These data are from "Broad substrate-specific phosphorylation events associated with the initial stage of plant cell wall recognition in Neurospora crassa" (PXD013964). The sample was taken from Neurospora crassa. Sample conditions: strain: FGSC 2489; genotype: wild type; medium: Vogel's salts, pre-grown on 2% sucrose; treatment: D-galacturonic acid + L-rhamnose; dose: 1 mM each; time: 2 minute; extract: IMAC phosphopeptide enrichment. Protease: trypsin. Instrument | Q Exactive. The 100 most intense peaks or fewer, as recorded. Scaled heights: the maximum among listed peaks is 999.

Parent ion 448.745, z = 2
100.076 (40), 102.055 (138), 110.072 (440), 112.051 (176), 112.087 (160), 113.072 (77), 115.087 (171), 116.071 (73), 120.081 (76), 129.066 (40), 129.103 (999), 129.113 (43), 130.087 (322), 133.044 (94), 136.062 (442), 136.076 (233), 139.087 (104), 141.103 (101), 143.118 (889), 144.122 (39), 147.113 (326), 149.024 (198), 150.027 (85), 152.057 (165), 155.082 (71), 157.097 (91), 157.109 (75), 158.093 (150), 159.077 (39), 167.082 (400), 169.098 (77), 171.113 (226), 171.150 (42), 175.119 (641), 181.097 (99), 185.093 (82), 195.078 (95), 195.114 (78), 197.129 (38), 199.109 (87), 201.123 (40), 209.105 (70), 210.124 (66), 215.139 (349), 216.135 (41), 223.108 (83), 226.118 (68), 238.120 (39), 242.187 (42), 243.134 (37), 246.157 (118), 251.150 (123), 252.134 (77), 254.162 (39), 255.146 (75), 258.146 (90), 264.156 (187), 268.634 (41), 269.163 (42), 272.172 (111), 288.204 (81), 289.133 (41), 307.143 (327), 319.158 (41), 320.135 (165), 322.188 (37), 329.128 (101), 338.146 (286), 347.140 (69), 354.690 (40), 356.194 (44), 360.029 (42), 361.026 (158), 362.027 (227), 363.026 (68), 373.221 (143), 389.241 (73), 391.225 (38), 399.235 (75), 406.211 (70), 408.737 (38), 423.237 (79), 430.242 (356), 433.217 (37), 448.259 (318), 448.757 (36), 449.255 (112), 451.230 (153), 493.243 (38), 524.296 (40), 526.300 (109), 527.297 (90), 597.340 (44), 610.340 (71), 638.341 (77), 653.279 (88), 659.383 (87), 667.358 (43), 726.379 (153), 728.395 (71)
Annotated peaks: 147.113: y1+ | 389.241: y3+ | 526.300: y4+ | 597.340: y5+ | 726.379: y6+ | 171.113: b2+ | 129.103: y1-H2O+ | 130.087: y1-NH3+ | 258.146: y2-H2O+ | 354.690: y6-H2O++ | 143.118: a2+ | 320.135: internal-EAH-H2O | 322.188: internal-AHL | 338.146: internal-EAH | 451.230: internal-EAHL | 102.055: immonium E | 110.072: immonium H | 144.122: a2+ isotope
Proposed sequence: AVEAHLEK
Match probability: 99%
Not ruled out: n/a
Mods: none
Molecular formula: C39H65N11O13
Monoisotopic mass: 895.4763 Da
Source protein: H/ACA ribonucleoprotein complex subunit 2 (NCU08951, Q1K6L4)
Position in protein: 50-57
Measured neutral mass: 895.475 Da
Order not shown by the fragments: A1-V2, L6-E7